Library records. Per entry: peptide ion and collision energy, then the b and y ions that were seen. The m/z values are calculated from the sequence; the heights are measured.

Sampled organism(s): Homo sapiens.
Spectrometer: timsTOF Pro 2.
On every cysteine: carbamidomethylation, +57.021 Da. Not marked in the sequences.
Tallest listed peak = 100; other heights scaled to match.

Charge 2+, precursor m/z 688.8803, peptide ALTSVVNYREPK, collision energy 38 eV
<peaks>
• 848.451: 100 [b(8)]
• 244.166: 99 [y(2)]
• 692.373: 80 [y(5)]
• 373.208: 67 [y(3)]
• 1133.595: 67 [b(10)]
• 905.484: 64 [y(7)]
• 1192.632: 63 [y(10)]
• 286.176: 61 [b(3)]
• 806.416: 52 [y(6)]
• 1004.552: 50 [y(8)]
• 472.277: 37 [b(5)]
• 1091.584: 33 [y(9)]
</peaks>

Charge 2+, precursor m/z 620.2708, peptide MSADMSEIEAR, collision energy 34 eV
<peaks>
• 704.357: 100 [y(6)]
• 1108.494: 90 [y(10)]
• 950.425: 89 [y(8)]
• 835.398: 74 [y(7)]
• 405.144: 71 [b(4)]
• 1021.462: 64 [y(9)]
</peaks>

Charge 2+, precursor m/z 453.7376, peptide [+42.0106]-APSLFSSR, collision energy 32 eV
<peaks>
• 696.367: 100 [y(6)]
• 645.324: 69 [b(6)]
• 609.336: 61 [y(5)]
• 496.251: 58 [y(4)]
• 262.151: 52 [y(2)]
• 349.183: 51 [y(3)]
</peaks>

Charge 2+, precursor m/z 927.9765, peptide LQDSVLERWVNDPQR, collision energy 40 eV
<peaks>
• 357.177: 100 [b(3)]
• 543.277: 77 [b(5)]
• 444.209: 54 [b(4)]
• 629.300: 48 [y(5)]
• 515.257: 27 [y(4)]
• 1498.776: 17 [y(12)]
• 1340.696: 16 [b(11)]
</peaks>

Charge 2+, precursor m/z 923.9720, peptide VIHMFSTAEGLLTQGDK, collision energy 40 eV
<peaks>
• 887.444: 100 [b(8)]
• 350.219: 75 [b(3)]
• 831.457: 68 [y(8)]
• 960.500: 67 [y(9)]
• 1497.725: 62 [y(14)]
• 481.259: 58 [b(4)]
• 548.267: 58 [y(5)]
• 1132.584: 53 [y(11)]
• 628.328: 37 [b(5)]
• 1186.593: 32 [b(11)]
• 1016.487: 26 [b(9)]
• 1031.537: 24 [y(10)]
• 715.360: 21 [b(6)]
</peaks>

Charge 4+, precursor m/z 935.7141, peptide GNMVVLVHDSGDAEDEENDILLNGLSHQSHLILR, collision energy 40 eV
<peaks>
• 545.809: 100 [y(9)^2]
• 687.884: 87 [y(12)^2]
• 857.510: 77 [y(15)^2]
• 401.287: 75 [y(3)]
• 744.426: 74 [y(13)^2]
• 1101.087: 69 [y(19)^2]
• 1158.601: 68 [y(20)^2]
• 402.181: 67 [b(4)]
• 648.306: 66 [b(13)^2]
• 972.045: 66 [y(17)^2]
• 834.862: 57 [b(16)^2]
• 602.352: 54 [y(10)^2]
• 614.333: 13 [b(6)]
</peaks>

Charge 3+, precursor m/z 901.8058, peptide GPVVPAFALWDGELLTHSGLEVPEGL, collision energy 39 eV
<peaks>
• 1286.658: 100 [b(25)^2]
• 415.219: 86 [y(4)]
• 1095.565: 79 [b(21)^2]
• 1153.604: 61 [b(11)]
• 353.218: 59 [b(4)]
• 1258.147: 57 [b(24)^2]
• 852.498: 51 [b(9)]
• 254.150: 47 [b(3)]
• 318.166: 47 [y(3)]
• 514.287: 43 [y(5)]
• 668.377: 37 [b(7)]
• 1138.574: 30 [y(11)]
• 1145.099: 24 [b(22)^2]
</peaks>

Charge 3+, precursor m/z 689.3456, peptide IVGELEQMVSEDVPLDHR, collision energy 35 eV
<peaks>
• 637.342: 100 [y(5)]
• 851.437: 54 [y(7)]
• 583.794: 45 [y(10)^2]
• 312.178: 40 [y(2)]
• 927.439: 40 [y(16)^2]
• 999.518: 35 [b(9)]
• 512.308: 34 [b(5)]
• 213.160: 31 [b(2)]
• 736.410: 30 [y(6)]
• 427.205: 29 [y(3)]
• 399.224: 28 [b(4)]
• 641.350: 27 [b(6)]
• 1166.580: 26 [y(10)]
• 769.409: 23 [b(7)]
• 834.406: 23 [y(14)^2]
• 1425.679: 22 [y(12)]
• 540.289: 21 [y(4)]
• 1067.512: 17 [y(9)]
• 900.450: 13 [b(8)]
• 980.480: 13 [y(8)]
• 1297.620: 5 [y(11)]
• 777.865: 5 [y(13)^2]
</peaks>

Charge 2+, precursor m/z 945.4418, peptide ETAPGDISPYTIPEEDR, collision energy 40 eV
<peaks>
• 399.187: 100 [b(4)]
• 1119.532: 99 [y(9)]
• 758.368: 89 [y(6)]
• 645.284: 88 [y(5)]
• 571.236: 77 [b(6)]
• 419.188: 71 [y(3)]
• 771.352: 58 [b(8)]
• 1245.600: 39 [b(12)]
• 1031.468: 33 [b(10)]
• 859.416: 31 [y(7)]
• 684.320: 28 [b(7)]
• 1132.516: 26 [b(11)]
• 1206.564: 26 [y(10)]
• 1491.696: 22 [y(13)]
</peaks>

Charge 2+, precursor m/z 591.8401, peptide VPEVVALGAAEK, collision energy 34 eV
<peaks>
• 524.308: 100 [b(5)]
• 758.441: 78 [y(8)]
• 475.251: 75 [y(5)]
• 276.155: 73 [y(2)]
• 857.509: 72 [y(9)]
• 986.552: 67 [y(10)]
• 1083.604: 59 [y(11)]
• 347.193: 58 [y(3)]
• 659.372: 54 [y(7)]
• 907.525: 47 [b(10)]
• 588.335: 44 [y(6)]
• 708.429: 44 [b(7)]
• 425.239: 42 [b(4)]
• 326.171: 40 [b(3)]
• 418.230: 22 [y(4)]
</peaks>

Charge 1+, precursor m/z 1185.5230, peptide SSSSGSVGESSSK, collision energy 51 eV
<peaks>
• 837.395: 100 [y(9)]
• 592.257: 81 [b(7)]
• 778.321: 76 [b(9)]
• 594.273: 69 [y(6)]
• 693.341: 58 [y(7)]
• 408.209: 25 [y(4)]
</peaks>

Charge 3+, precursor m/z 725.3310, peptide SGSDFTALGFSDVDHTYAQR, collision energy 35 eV
<peaks>
• 494.188: 100 [b(5)]
• 790.379: 93 [y(14)^2]
• 914.437: 87 [y(16)^2]
• 552.757: 56 [y(9)^2]
• 698.318: 46 [y(12)^2]
• 669.807: 45 [y(11)^2]
• 347.120: 44 [b(4)]
• 595.236: 43 [b(6)]
• 754.860: 42 [y(13)^2]
• 775.385: 42 [y(6)]
• 840.902: 36 [y(15)^2]
• 374.215: 34 [y(3)]
• 596.273: 32 [y(10)^2]
• 666.273: 31 [b(7)]
• 388.196: 28 [y(6)^2]
• 303.178: 27 [y(2)]
• 971.950: 25 [y(17)^2]
• 1104.507: 25 [y(9)]
• 537.278: 24 [y(4)]
• 779.357: 24 [b(8)]
• 1015.466: 24 [y(18)^2]
• 1191.539: 23 [y(10)]
• 890.411: 22 [y(7)]
• 1000.437: 22 [b(19)^2]
• 1338.607: 21 [y(11)]
• 638.326: 20 [y(5)]
• 989.480: 11 [y(8)]
• 1395.629: 10 [y(12)]
</peaks>

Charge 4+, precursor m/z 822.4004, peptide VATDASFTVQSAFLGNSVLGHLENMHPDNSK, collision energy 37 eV
<peaks>
• 924.937: 100 [y(17)^2]
• 387.187: 99 [b(4)]
• 545.257: 87 [b(6)]
• 981.479: 79 [y(18)^2]
• 592.772: 58 [y(10)^2]
• 839.404: 58 [y(15)^2]
• 793.373: 57 [b(8)]
• 896.426: 57 [y(16)^2]
• 560.267: 50 [y(5)]
• 1198.077: 49 [y(22)^2]
• 661.301: 45 [y(11)^2]
• 795.888: 45 [y(14)^2]
• 272.160: 43 [b(3)]
• 1107.532: 39 [b(11)]
• 1055.013: 38 [y(19)^2]
• 692.325: 37 [b(7)]
• 1134.047: 36 [y(21)^2]
• 1325.637: 36 [b(13)]
• 1371.669: 36 [y(25)^2]
• 1184.536: 35 [y(10)]
• 689.812: 33 [y(12)^2]
• 697.326: 31 [y(6)]
• 1321.595: 30 [y(11)]
• 1020.500: 28 [b(10)]
• 892.441: 16 [b(9)]
• 1178.569: 16 [b(12)]
• 942.410: 7 [y(8)]
• 458.225: 7 [b(5)]
• 746.354: 7 [y(13)^2]
• 1090.531: 7 [y(20)^2]
• 1378.617: 7 [y(12)]
</peaks>

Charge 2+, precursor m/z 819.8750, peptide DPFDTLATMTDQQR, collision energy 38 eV
<peaks>
• 950.436: 100 [y(8)]
• 778.351: 71 [y(6)]
• 879.399: 70 [y(7)]
• 576.230: 60 [b(5)]
• 760.351: 57 [b(7)]
• 213.087: 51 [b(2)]
• 689.314: 49 [b(6)]
• 475.182: 48 [b(4)]
• 1093.487: 48 [b(10)]
• 360.155: 47 [b(3)]
• 431.236: 45 [y(3)]
• 303.178: 44 [y(2)]
• 861.399: 35 [b(8)]
• 546.263: 23 [y(4)]
• 1164.568: 23 [y(10)]
• 1208.514: 20 [b(11)]
• 1063.520: 19 [y(9)]
• 647.311: 15 [y(5)]
• 1279.595: 15 [y(11)]
</peaks>